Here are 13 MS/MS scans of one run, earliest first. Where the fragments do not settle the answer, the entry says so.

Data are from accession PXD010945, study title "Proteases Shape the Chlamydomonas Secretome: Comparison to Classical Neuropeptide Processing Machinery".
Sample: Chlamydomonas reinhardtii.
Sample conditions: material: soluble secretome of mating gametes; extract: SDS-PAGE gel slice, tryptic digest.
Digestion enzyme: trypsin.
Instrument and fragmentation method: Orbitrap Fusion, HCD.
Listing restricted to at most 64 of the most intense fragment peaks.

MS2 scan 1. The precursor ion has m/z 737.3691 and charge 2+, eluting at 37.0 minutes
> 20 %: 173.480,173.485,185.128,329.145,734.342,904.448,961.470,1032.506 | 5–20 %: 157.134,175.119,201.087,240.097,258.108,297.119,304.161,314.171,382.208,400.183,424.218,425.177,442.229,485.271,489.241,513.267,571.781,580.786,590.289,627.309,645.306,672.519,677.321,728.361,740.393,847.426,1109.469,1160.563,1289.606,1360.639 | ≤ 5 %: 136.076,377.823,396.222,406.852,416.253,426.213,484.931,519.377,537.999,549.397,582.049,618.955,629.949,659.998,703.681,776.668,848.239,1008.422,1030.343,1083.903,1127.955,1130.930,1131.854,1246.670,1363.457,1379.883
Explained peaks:
175.119  y1 +R
304.161  y2 +E
489.241  y4 +GQ
590.289  y5 +T
677.321  y6 +S
734.342  y7 +G
847.426  y8 +L
424.218  y8++
904.448  y9 +G
961.470  y10 +G
1032.506  y11 +A
1160.563  y12 +Q
580.786  y12++
1289.606  y13 +E
645.306  y13++
1360.639  y14 +A
185.128  b2 +IA
314.171  b3 +E
442.229  b4 +Q
513.267  b5 +A
627.309  b7 +GG
740.393  b8 +L
571.781  y12-H2O++
157.134  a2
485.271  a5
728.361  prec-H2O++
201.087  internal-AE
240.097  internal-EQ-H2O
258.108  internal-EQ
329.145  internal-AEQ
400.183  internal-AEQA
Proposed peptide: IAEQAGGLGSTGQER
Match confidence: confident, 99%
Not ruled out: none close
Calculated mass: 1472.7219 Da
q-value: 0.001

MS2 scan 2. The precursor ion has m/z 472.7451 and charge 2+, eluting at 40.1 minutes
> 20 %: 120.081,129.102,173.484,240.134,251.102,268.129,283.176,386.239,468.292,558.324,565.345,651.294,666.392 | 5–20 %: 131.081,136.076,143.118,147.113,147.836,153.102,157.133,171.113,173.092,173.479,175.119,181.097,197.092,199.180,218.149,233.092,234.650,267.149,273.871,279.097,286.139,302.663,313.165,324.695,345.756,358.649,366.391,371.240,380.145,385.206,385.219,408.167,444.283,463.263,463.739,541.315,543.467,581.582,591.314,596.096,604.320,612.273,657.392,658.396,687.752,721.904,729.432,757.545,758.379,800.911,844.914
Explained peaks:
175.119  y1 +R
371.240  y3 +PV
468.292  y4 +P
234.650  y4++
565.345  y5 +P
283.176  y5++
666.392  y6 +T
279.097  b2 +DY
380.145  b3 +T
324.695  y6-H2O++
251.102  a2
463.739  prec-H2O++
136.076  immonium Y
Proposed peptide: DYTPPPVR
Match confidence: confident, 98%
Not ruled out: none close
Calculated mass: 943.4763 Da
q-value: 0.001

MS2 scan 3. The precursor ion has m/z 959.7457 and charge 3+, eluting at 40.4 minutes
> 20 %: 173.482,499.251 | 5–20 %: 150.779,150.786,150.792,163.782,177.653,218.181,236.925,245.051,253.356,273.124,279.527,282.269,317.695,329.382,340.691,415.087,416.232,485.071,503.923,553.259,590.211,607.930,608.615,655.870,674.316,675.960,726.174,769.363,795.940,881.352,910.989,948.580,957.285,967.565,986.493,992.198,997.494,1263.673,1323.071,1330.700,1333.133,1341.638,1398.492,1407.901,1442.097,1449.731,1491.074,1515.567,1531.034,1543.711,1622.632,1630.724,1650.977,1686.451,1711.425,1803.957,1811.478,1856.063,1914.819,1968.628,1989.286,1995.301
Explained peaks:
997.494  y11
499.251  y11++
769.363  y17++
Proposed peptide: SEADTDM[+15.9949]KDQSGGPGGEEAPPGVGEEGAGK picked at isotope +2
Match confidence: possible, 55%
Not ruled out: none close

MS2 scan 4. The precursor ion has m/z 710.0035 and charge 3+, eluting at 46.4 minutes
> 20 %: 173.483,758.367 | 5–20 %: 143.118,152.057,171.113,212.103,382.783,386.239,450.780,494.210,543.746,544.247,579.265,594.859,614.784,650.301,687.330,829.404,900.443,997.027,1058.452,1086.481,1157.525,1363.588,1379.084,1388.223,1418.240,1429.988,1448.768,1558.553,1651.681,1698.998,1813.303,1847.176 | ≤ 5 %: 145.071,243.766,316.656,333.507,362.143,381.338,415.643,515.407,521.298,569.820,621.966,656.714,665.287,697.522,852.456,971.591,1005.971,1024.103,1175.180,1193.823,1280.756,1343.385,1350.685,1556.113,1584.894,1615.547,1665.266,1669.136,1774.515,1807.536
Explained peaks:
386.239  y4
687.330  y7 +N[+0.9840]GE
758.367  y8 +A
829.404  y9 +A
900.443  y10 +A
171.113  b2 +AV
1086.481  b11
543.746  b11++
1157.525  b12 +A
579.265  b12++
614.784  b13++ +A
650.301  b14++ +A
143.118  a2
Proposed peptide: AVAGVHDSAYDAAAAAN[+0.9840]GEPAAK
Match confidence: probable, 85%
Not ruled out: none close
Calculated mass: 2126.9869 Da
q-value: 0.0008

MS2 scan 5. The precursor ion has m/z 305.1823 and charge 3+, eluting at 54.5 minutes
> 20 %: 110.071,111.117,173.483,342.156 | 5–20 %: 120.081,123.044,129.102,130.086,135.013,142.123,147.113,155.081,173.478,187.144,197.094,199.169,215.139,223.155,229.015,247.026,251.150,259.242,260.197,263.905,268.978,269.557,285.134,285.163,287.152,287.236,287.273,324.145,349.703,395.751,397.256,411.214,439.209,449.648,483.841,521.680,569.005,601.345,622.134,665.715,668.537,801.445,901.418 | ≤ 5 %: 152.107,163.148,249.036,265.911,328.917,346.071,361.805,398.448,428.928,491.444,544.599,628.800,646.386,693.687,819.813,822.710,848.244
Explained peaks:
147.113  y1 +K
260.197  y2 +L
397.256  y3 +H
601.345  y5 +GF
349.703  y6++ +P
215.139  b2 +IT
129.102  y1-H2O
130.086  y1-NH3
187.144  a2
110.071  immonium H
120.081  immonium F
Proposed peptide: ITPGFHLK picked at isotope +1
Match confidence: confident, 99%
Not ruled out: none close
Calculated mass: 911.5229 Da
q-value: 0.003

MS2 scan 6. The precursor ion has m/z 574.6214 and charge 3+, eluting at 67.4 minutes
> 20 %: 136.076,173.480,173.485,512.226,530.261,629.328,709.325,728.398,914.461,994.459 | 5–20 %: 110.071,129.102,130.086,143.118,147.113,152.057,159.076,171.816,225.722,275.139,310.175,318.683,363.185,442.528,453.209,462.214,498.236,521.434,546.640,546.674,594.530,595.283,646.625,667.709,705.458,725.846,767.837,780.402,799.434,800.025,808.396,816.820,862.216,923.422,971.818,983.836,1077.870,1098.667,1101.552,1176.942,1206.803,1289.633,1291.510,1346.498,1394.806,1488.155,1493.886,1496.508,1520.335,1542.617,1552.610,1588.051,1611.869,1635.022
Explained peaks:
147.113  y1 +K
310.175  y2 +Y
530.261  y4 +GY
629.328  y5 +V
728.398  y6 +V
799.434  y7 +A
914.461  y8 +D
725.846  y13++
595.283  b6
709.325  b7 +N
808.396  b8 +V
923.422  b9 +D
462.214  b9++
994.459  b10 +A
129.102  y1-H2O
130.086  y1-NH3
453.209  b9-H2O++
143.118  a2
780.402  a8
110.071  immonium H
136.076  immonium Y
Proposed peptide: VATHN[+0.9840]ANVDAVVGYYK
Match confidence: probable, 85%
Not ruled out: VATHNAN[+0.9840]VDAVVGYYK (unlikely, 5%)
The doubt is over which residue is modified.
Calculated mass: 1720.8420 Da
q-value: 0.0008

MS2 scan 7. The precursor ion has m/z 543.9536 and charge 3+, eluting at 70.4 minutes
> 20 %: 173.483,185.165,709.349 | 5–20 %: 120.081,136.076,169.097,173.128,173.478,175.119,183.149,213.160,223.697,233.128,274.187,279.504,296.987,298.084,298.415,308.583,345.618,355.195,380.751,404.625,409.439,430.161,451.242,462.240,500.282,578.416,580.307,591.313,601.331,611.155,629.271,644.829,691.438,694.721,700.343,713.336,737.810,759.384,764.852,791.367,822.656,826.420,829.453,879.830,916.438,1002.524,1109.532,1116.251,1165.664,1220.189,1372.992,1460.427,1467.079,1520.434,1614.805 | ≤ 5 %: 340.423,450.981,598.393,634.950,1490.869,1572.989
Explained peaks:
175.119  y1 +R
274.187  y2 +V
500.282  y4 +PE
601.331  y5 +T
644.829  y12++
709.349  y13++ +E
213.160  b2 +LV
916.438  b9
700.343  y13-H2O++
185.165  a2
Proposed peptide: LVEEAPSPALTPEVR, carrying a sodium ion in place of a proton (+21.982 Da) at an undetermined site
Match confidence: probable, 90%
Not ruled out: none close

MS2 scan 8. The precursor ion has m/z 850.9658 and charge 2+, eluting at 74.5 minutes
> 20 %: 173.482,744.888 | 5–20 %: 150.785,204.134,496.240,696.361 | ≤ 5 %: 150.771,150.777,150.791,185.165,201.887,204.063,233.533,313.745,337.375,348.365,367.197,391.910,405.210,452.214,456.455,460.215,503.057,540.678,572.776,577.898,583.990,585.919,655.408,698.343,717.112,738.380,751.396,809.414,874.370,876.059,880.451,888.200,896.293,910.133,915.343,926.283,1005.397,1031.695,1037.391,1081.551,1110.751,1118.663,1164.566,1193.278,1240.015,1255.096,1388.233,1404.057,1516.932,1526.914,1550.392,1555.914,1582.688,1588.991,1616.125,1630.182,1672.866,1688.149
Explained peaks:
204.134  y2 +GK
367.197  y3 +Y
496.240  y4 +E
751.396  y7 +AAI
1081.551  y10 +TTQ
696.361  y13++ +PVN
744.888  y14++ +P
185.165  a2
Proposed peptide: LVPPVNTTQAAIEYGK
Match confidence: probable, 90%
Not ruled out: none close
Calculated mass: 1699.9145 Da
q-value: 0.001

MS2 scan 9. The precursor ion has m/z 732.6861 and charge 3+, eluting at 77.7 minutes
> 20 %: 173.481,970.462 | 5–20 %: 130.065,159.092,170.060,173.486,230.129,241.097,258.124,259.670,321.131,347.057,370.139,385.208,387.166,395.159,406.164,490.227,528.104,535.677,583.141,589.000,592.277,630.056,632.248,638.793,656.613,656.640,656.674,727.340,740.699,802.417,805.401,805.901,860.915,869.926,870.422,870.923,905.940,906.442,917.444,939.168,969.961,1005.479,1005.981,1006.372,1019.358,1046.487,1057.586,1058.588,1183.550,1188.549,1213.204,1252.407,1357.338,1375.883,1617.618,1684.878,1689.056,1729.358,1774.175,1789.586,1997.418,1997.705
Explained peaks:
802.417  y9
917.444  y10 +N[+0.9840]
1046.487  y11 +E
1183.550  y12 +H
592.277  y12++
805.401  y16++
869.926  y17++ +E
969.961  y19++ +EA
1005.479  y20++ +A
258.124  b2 +WA
387.166  b3 +E
860.915  y17-H2O++
230.129  a2
159.092  immonium W
805.901  y16++ M+1
870.422  y17++ M+1
870.923  y17++ M+2
Proposed peptide: WAEAELAIEHEN[+0.9840]GTANLGGGR
Match confidence: probable, 90%
Not ruled out: none close
Calculated mass: 2195.0243 Da
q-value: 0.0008

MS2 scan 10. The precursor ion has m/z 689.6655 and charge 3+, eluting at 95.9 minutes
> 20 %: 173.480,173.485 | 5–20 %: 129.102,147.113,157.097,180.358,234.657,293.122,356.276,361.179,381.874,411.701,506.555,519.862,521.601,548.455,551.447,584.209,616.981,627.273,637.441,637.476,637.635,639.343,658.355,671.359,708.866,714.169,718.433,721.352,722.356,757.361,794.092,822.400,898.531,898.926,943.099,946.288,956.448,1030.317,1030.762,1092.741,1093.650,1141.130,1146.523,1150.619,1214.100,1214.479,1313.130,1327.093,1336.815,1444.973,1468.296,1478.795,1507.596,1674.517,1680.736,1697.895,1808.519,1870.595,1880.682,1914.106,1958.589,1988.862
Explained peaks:
147.113  y1 +K
721.352  y6
361.179  y6++
822.400  y7 +T
411.701  y7++
757.361  y14++
898.926  y16++ +PW
637.635  y17+++ +N
157.097  b2 +GV
1146.523  b11
129.102  a2
Proposed peptide: GVNPWIEVDGGVTPENAYK + a sodium ion in place of a proton (+21.982 Da) (site open)
Match confidence: possible, 40%
Not ruled out: none close

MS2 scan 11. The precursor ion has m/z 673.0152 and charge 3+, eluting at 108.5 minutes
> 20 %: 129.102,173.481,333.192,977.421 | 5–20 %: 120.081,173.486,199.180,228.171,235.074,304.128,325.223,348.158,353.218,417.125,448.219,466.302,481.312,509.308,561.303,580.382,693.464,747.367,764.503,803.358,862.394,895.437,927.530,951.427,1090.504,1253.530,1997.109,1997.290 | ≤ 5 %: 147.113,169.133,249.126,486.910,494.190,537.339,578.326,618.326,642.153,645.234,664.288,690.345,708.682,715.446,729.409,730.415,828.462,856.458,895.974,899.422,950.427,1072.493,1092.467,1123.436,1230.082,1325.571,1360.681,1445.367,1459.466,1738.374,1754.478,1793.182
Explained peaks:
147.113  y1 +K
333.192  y2 +W
448.219  y3 +D
561.303  y4 +L
690.345  y5 +E
747.367  y6 +G
862.394  y7 +D
977.421  y8 +D
1090.504  y9 +I
1253.530  y10 +M[+31.9898]
895.437  y16++
228.171  b2 +VK
325.223  b3 +P
481.312  b5 +VG
580.382  b6 +V
693.464  b7 +L
764.503  b8 +A
927.530  b9 +M[+31.9898]
578.326  b11++ +ID
129.102  y1-H2O
1072.493  y9-H2O
348.158  internal-LAM[+31.9898]
353.218  internal-PVGV
417.125  internal-DDGE
466.302  internal-PVGVL
537.339  internal-PVGVLA
Proposed peptide: VKPVGVLAM[+31.9898]IDDGELDWK
Match confidence: probable, 90%
Not ruled out: none close
Calculated mass: 2016.0238 Da
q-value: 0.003

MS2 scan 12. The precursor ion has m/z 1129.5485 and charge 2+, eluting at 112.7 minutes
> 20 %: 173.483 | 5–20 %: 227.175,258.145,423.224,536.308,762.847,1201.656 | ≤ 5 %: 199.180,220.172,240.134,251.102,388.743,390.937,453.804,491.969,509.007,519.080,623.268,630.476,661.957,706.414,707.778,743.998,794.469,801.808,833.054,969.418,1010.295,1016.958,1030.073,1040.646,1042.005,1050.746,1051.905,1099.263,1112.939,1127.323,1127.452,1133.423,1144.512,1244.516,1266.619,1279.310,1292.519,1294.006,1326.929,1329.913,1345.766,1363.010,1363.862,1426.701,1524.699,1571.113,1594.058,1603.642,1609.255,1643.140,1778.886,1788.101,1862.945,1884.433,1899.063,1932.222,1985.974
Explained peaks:
423.224  y3 +FEK
536.308  y4 +L
706.414  y6 +AV
1524.699  y13
762.847  y13++
227.175  b2 +IL
258.145  y2-H2O
199.180  a2
Proposed peptide: ILLSGYSPFDDDNDAVLFEK
Match confidence: probable, 85%
Not ruled out: none close
Calculated mass: 2257.0790 Da
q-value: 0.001

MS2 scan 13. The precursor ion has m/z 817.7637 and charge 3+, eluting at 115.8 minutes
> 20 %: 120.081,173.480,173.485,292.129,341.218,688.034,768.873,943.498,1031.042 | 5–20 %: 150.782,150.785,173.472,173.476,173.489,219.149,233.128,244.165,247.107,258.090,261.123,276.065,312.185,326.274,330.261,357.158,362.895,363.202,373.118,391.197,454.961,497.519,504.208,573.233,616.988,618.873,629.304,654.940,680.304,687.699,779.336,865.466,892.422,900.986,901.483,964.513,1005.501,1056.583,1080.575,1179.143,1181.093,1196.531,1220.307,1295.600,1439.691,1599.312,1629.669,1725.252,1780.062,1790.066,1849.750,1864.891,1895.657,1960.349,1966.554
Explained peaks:
943.498  y8
1056.583  y9 +L
865.466  y16++
900.986  y17++ +A
1031.042  y19++ +PY
1080.575  y20++ +V
292.129  b3 +SGF
391.197  b4 +V
629.304  y5-H2O
363.202  a4
504.208  internal-PYAGD
120.081  immonium F
Proposed peptide: SGFVPYAGDGFALLLPAKW[+15.9949]NPSK
Match confidence: unlikely, 35%
Not ruled out: none close